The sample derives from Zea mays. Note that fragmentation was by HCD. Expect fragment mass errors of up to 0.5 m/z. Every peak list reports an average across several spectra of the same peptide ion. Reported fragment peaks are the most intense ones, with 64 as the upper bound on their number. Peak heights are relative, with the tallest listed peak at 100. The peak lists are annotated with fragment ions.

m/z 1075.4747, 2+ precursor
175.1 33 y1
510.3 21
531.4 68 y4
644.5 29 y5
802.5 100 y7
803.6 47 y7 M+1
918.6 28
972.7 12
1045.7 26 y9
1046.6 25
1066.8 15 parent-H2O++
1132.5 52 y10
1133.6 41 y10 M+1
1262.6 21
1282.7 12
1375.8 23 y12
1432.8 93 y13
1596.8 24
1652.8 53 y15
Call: NGYYGYGNESQDGTIELNR
Assignment confidence: 99%
Also possible: n/a
Modified residues: none; Calculated monoisotopic mass: 2148.9348 Da; Matched intensity: 80%; Order taken from the database: N1-Y4, G5-Y6, N8-E9, Q11-D12, G13-T14, E16-N18